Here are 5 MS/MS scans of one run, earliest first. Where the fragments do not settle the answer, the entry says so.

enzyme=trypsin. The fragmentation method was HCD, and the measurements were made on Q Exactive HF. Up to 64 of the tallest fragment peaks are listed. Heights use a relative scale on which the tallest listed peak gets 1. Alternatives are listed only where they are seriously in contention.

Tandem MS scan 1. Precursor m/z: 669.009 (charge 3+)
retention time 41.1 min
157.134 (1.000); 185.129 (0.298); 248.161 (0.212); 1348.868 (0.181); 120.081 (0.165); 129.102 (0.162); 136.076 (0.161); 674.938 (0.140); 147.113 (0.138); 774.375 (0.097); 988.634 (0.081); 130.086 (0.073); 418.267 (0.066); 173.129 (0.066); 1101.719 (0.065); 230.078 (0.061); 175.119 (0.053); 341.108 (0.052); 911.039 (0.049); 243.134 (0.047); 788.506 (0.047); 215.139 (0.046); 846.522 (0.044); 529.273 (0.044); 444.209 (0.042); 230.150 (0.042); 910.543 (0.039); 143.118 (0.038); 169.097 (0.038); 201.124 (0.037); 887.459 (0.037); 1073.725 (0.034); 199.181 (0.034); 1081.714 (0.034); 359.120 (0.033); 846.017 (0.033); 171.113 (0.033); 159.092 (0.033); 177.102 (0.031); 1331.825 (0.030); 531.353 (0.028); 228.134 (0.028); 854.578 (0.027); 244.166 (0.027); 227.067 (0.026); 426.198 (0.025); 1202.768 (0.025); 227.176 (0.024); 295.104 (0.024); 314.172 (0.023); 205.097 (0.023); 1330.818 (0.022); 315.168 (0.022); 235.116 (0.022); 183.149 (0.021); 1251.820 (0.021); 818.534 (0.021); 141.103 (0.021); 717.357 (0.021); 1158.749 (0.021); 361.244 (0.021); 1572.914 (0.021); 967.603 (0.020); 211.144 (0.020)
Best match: GFLEVETPMLIGSTPEGAR with an M+1 precursor
Confidence in the match: likely, 80%
Other contenders: none close
Ions assigned:
120.08 → imm F
175.12 → y1
177.10 → a2
205.10 → b2
529.27 → y5
717.36 → y7
774.38 → y8
887.46 → y9

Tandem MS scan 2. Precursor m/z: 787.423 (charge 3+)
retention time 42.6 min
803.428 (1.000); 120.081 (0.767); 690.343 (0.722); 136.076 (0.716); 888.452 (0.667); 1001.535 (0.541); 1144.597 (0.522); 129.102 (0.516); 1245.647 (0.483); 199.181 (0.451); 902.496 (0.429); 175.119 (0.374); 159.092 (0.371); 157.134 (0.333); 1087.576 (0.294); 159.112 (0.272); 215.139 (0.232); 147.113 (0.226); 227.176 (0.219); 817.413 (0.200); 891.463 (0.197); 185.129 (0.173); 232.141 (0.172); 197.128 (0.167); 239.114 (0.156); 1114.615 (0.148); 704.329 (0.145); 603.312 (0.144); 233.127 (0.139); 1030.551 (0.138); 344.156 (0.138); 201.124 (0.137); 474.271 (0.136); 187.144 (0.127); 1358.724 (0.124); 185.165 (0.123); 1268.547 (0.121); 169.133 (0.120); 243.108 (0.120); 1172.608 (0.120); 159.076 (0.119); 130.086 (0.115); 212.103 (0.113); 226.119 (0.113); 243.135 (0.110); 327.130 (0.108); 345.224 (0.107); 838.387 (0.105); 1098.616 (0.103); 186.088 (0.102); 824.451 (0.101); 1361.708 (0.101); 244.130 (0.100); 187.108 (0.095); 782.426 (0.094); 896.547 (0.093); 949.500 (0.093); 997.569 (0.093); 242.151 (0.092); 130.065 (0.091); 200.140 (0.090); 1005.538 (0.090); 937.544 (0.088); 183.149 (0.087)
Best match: KAM[Oxidation]LEDIAILTGGQVISEELGR with an M+1 precursor
Confidence in the match: near certain, 99%
Other contenders: none close
Ions assigned:
157.13 → internal IA-CO
159.08 → internal TG
175.12 → y1
185.13 → internal IA
186.09 → internal GQ
187.14 → internal LT-CO
197.13 → internal LT-H2O
199.18 → internal IL-CO
200.14 → b2
201.12 → internal IS
215.14 → internal LT
227.18 → internal IL
232.14 → y2
243.11 → internal GGQ
243.14 → internal LE
344.16 → b6-NH3++
345.22 → y3
474.27 → y4
603.31 → y5
690.34 → y6
704.33 → b6
803.43 → y7
817.41 → b7
824.45 → b8-CH4SO
888.45 → b8
902.50 → y8
1001.54 → b9
1030.55 → y9
1087.58 → y10
1114.62 → b10
1144.60 → y11
1245.65 → y12
1358.72 → y13

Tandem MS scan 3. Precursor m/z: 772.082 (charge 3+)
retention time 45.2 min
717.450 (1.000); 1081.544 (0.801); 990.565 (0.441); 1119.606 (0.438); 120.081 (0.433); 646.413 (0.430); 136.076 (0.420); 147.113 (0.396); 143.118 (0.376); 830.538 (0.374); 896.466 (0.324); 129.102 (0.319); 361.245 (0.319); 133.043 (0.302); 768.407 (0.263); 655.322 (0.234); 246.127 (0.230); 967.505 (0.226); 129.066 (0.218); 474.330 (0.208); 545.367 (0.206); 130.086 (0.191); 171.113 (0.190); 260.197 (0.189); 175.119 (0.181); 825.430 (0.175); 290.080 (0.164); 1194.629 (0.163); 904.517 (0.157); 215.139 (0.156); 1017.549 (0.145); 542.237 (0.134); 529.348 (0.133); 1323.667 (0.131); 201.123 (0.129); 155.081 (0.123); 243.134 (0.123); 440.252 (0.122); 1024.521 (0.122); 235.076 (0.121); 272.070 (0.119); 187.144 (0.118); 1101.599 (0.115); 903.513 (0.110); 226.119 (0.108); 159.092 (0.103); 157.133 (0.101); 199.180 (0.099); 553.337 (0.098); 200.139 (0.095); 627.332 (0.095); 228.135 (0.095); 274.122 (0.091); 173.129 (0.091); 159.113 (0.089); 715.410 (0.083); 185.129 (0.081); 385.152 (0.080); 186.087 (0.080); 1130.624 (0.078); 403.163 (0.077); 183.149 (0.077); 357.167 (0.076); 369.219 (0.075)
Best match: SM[Oxidation]IGHLLGAAGGIEC[Carbamidomethyl]IATALTIK with an M+1 precursor
Confidence in the match: near certain, 99%
Other contenders: none close
Ions assigned:
129.07 → internal GA
129.10 → y1-H2O
130.09 → y1-NH3
133.04 → imm C(cam)
143.12 → internal IG-CO
147.11 → y1
157.13 → internal IA-CO
171.11 → internal IG
185.13 → internal IA
186.09 → internal AGG
187.14 → internal LT-CO
215.14 → internal LT
228.14 → internal GGI
235.08 → b2
243.13 → internal IE
246.13 → internal C[Carbamidomethyl]I-CO
260.20 → y2
272.07 → internal EC[Carbamidomethyl]-H2O
274.12 → internal C[Carbamidomethyl]I
290.08 → internal EC[Carbamidomethyl]
361.25 → y3
385.15 → internal IEC[Carbamidomethyl]-H2O
403.16 → internal IEC[Carbamidomethyl]
474.33 → y4
542.24 → b5
545.37 → y5
627.33 → a6
646.41 → y6
655.32 → b6
717.45 → y7
768.41 → b7
825.43 → b8
830.54 → y8
896.47 → b9
967.51 → b10
990.57 → y9
1017.55 → b12-CH4SO
1024.52 → b11
1081.54 → b12
1101.60 → y10-H2O
1119.61 → y10
1130.62 → b13-CH4SO
1194.63 → b13
1323.67 → b14

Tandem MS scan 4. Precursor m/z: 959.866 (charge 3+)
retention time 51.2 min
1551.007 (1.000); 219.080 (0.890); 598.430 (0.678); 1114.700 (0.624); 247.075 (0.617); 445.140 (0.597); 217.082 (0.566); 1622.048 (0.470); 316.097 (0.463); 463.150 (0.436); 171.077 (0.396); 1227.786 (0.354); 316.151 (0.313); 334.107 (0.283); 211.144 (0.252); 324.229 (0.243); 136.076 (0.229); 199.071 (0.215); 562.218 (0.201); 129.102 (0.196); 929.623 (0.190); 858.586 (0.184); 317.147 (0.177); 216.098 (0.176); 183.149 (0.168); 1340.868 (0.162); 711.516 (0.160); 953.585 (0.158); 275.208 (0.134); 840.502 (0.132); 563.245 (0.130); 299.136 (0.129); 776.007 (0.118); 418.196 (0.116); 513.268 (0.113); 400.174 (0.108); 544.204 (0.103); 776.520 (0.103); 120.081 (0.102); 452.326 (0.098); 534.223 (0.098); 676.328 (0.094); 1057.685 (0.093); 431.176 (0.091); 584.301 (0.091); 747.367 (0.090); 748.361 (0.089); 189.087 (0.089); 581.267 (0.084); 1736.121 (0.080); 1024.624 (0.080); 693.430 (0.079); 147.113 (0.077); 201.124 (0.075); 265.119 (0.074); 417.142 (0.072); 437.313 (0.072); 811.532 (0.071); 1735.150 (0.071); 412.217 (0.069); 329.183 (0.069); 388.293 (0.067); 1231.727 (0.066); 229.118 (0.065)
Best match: DMSEVYTTNTIAPLLLGQAFLPLLKK with an M+1 precursor
Confidence in the match: near certain, 98%
Other contenders: none close
Ions assigned:
120.08 → imm F
129.10 → y1-H2O
136.08 → imm Y
147.11 → y1
183.15 → internal PL-CO
189.09 → internal SE-CO
199.07 → internal SE-H2O
201.12 → internal EV-CO
211.14 → internal PL
216.10 → internal TN
217.08 → internal SE
219.08 → a2
229.12 → internal EV
247.08 → b2
265.12 → internal YT
275.21 → y2
299.14 → internal TTN-H2O
316.10 → b3-H2O
316.15 → internal SEV
317.15 → internal TTN
324.23 → internal PLL
329.18 → internal NTI
334.11 → b3
388.29 → y3
418.20 → internal TTNT
437.31 → internal PLLL
445.14 → b4-H2O
452.33 → internal PLLK
463.15 → b4
534.22 → a5
544.20 → b5-H2O
562.22 → b5
598.43 → y5
711.52 → y6
776.01 → y14++
811.53 → y15++
858.59 → y7
929.62 → y8
1057.69 → y9
1114.70 → y10
1227.79 → y11
1340.87 → y12
1551.01 → y14
1622.05 → y15

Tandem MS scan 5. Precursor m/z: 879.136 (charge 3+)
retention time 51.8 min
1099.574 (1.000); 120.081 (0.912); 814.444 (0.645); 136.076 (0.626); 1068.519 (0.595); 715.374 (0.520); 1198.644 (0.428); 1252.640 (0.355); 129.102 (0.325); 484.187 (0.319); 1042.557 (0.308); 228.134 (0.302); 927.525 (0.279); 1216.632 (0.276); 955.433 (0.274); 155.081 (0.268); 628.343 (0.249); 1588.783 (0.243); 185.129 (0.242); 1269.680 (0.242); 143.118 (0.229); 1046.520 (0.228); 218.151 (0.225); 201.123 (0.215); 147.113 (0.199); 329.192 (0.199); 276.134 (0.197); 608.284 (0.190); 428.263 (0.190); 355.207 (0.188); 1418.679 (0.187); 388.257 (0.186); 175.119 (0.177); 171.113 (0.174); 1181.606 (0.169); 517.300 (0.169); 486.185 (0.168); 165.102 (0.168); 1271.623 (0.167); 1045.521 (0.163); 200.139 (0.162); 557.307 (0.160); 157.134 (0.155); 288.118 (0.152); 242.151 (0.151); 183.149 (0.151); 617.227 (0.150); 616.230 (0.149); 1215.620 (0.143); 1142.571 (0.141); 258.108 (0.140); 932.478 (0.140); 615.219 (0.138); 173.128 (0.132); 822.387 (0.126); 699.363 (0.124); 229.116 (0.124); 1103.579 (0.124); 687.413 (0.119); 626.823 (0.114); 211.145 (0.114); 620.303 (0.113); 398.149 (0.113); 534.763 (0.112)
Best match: MEHPIPSYLIALAVGDIVSAEVGPR with an M+1 precursor
Confidence in the match: near certain, 99%
Other contenders: none close
Ions assigned:
136.08 → imm Y
143.12 → internal AV-CO
155.08 → internal GP
157.13 → internal IA-CO
165.10 → y3++
171.11 → internal AV
175.12 → y1
183.15 → internal PI-CO
185.13 → internal IA
201.12 → internal DI-CO
211.15 → internal PI
228.13 → internal AVG
229.12 → internal DI
288.12 → internal SAE
329.19 → y3
398.15 → b3
428.26 → y4
534.76 → b9++
557.31 → y5
608.28 → b5
626.82 → b11++
628.34 → y6
715.37 → y7
814.44 → y8
927.53 → y9
955.43 → b8
1042.56 → y10
1068.52 → b9
1099.57 → y11
1181.61 → b10
1198.64 → y12
1252.64 → b11
1269.68 → y13